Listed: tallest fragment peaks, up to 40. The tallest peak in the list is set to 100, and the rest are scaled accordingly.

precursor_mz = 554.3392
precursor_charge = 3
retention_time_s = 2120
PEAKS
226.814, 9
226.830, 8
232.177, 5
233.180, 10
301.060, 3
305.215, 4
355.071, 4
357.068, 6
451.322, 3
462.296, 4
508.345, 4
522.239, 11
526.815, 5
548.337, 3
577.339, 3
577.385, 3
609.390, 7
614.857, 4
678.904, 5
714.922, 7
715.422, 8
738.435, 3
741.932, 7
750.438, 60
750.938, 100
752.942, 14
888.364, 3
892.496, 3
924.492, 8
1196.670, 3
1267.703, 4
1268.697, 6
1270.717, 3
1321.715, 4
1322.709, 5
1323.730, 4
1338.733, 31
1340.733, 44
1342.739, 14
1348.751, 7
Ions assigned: 451.322 is y1 +K[TMTpro] | 508.345 is y2 +G | 609.390 is y3 +T | 738.435 is y4 +E | 924.492 is y6 +GE | 462.296 is b3^2 +[TMTpro]-K[TMTpro]GE | 526.815 is b4^2 +E | 577.339 is b5^2 +T | 548.337 is prec-18^3 | 305.215 is intact tag
Shortlist:
* [TMTpro]-K[TMTpro]GEETGK[TMTpro] [90%]
Formula: C54[13C]21H128N12[15N]6O22; Theoretical neutral mass: 1659.9977 Da; Precursor error: -1.2 ppm; Protein: EcxA zinc-binding domain-containing protein (Bd3137, Q6MIL8); Location: 1253-1259; Species: Bdellovibrio bacteriovorus; Observed mass: 1659.996 Da; Residues the ladder does not order: G2-E3

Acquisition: Enzymatic digestion was performed using trypsin. Data were collected on Orbitrap Fusion Lumos.